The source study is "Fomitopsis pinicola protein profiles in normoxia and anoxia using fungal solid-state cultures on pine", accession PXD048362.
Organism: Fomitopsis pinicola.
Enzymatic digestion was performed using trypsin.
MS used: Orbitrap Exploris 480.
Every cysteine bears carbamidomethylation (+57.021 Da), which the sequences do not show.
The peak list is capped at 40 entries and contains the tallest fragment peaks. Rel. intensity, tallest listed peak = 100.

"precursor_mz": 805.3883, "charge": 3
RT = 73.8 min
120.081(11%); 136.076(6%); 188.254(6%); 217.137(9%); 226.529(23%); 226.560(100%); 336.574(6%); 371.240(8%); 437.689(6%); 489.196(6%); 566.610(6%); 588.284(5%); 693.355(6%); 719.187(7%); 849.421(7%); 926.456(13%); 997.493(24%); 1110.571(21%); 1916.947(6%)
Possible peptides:
1. MLQQESPEDFVLATGEMHPVR, probability 0.90
Chemical formula: C104H164N28O34S2
Mass error: +1.0 ppm
Intensity explained: 36%
Backbone bonds with an ion: 5 of 20
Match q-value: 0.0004
Protein match: GDP-mannose 4,6-dehydratase (FOMPIDRAFT_1122381, S8EB76)
Position in protein: 269-289
Order taken from the database: M1-S6, P7-V11, T14-H18, P19-R21
Peak annotations: imm F at 120.08, a2 at 217.14, y3 at 371.24, PEDF internal at 489.20, y15++ at 849.42, y8 at 926.46, y9 at 997.49, y10 at 1110.57